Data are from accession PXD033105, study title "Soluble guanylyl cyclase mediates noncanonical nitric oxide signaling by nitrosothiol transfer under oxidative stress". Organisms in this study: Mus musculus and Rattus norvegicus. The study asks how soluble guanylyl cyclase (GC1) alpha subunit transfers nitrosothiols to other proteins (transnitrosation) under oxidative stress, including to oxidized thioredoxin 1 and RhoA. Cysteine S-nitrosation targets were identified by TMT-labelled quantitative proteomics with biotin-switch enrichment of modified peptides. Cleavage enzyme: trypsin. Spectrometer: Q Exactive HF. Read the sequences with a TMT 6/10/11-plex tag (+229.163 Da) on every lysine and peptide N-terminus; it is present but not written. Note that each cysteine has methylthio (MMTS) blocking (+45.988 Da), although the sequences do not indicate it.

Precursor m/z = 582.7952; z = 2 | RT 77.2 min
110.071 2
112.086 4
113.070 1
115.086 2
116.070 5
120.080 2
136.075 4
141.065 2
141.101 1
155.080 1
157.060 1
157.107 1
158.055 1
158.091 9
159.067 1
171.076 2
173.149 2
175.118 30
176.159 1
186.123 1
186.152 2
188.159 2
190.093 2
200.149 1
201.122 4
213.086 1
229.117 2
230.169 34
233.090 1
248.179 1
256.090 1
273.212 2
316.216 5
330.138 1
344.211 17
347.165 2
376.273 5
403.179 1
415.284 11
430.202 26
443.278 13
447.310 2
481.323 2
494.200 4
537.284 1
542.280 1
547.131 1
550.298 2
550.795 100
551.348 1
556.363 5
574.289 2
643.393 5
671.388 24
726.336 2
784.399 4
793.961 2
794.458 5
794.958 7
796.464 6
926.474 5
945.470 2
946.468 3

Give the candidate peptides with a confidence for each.
NVLDM[Oxidation]GDR, probability 99%

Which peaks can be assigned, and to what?
ion	m/z
y1+ +R	175.118
y3+ +GD	347.165
y4+ +M[Oxidation]	494.200
b1+ +N	344.211
b2+ +V	443.278
b3+ +L	556.363
b4+ +D	671.388
y1-H2O+	157.107
y1-NH3+	158.091
y3-NH3+	330.138
y4-CH4SO+	430.202
b7-CH4SO+	926.474
a1+	316.216
a2+	415.284
a4+	643.393
parent-CH4SO++	550.795
imm R-NH3	112.086
cleaved tag	230.169